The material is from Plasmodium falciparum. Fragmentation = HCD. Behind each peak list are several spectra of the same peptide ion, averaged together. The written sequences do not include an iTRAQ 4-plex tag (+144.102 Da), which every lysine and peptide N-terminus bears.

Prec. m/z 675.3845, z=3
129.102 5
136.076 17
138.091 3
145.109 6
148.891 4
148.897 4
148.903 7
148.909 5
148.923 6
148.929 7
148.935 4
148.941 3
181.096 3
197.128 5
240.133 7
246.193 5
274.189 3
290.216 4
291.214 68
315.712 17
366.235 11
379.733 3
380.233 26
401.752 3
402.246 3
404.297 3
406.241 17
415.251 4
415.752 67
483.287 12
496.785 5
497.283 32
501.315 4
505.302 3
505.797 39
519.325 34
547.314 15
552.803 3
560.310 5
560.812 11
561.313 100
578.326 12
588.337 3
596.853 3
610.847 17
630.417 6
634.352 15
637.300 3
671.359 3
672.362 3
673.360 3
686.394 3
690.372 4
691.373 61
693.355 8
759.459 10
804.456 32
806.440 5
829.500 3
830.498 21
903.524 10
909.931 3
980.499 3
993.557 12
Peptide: KVNEAYQVLGDIDK - almost certain, 99%
Monoisotopic mass: 2023.1315 Da
Cleavages seen: 11 of 13
Residues whose order the peaks leave open: K1-N3
Peak labels: 136.076 imm. Y, 145.109 whole tag, 274.189 y1-NH3, 291.214 y1, 315.712 b3++, 380.233 b4++, 406.241 y2, 415.752 b5++, 497.283 b6++, 501.315 y3-H2O, 519.325 y3, 552.803 b7-NH3++, 561.313 b7++, 610.847 b8++, 630.417 b3, 634.352 y4, 673.360 y5-H2O, 691.373 y5, 759.459 b4, 804.456 y6, 830.498 b5, 903.524 y7, 993.557 b6